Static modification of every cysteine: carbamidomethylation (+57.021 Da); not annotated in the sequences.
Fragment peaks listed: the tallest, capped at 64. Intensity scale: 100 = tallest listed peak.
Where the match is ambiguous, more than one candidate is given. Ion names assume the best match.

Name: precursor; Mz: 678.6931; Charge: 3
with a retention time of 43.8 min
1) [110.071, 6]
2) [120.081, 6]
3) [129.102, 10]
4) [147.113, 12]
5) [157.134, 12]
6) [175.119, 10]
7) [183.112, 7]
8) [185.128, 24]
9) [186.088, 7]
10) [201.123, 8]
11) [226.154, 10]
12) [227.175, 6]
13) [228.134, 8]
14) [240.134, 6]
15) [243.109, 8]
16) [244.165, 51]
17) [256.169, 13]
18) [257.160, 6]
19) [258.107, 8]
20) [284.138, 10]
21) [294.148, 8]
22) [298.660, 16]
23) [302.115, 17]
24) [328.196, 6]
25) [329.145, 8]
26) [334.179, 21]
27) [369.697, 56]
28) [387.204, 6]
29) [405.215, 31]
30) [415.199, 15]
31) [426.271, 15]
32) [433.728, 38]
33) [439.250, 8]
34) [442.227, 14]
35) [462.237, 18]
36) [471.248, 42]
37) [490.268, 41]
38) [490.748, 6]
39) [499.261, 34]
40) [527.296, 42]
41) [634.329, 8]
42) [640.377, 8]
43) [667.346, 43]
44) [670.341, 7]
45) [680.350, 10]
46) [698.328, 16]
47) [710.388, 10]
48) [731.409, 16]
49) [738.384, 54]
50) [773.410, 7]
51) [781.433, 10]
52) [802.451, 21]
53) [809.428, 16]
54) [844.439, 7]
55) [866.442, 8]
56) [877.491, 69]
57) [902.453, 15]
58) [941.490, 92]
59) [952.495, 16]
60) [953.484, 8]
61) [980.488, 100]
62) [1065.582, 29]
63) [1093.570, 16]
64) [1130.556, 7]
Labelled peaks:
mz,ion
129.10,y1-H2O+
147.11,y1+
186.09,internal AGG
226.15,y2-H2O+
228.13,internal GGL
240.13,internal AAP
243.11,internal AGGG
244.17,y2+
284.14,internal PW
298.66,b6++
302.12,internal PGM[Oxidation]
334.18,b7++
369.70,b8++
405.22,b9++
415.20,internal LPGM[Oxidation]
433.73,b10++
439.25,y8-CH4SO++
462.24,b11++
471.25,y8++
490.75,b12++
499.26,b5+
527.30,y4+
640.38,y5+
667.35,b7+
698.33,internal PGM[Oxidation]LPW
710.39,a8+
738.38,b8+
781.43,a9+
809.43,b9+
844.44,y7+
866.44,b10+
877.49,y8-CH4SO+
941.49,y8+
952.50,a12+
980.49,b12+
1065.58,a13+
1093.57,b13+
Proposed sequence: RAEAAPAAAGGGLPGM[Oxidation]LPWPK [99%]
Error: +2.9 ppm
Backbone bonds with an ion: 14 of 20
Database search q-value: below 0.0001

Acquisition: Protease: trypsin. Fragmentation: HCD; instrument: Q Exactive.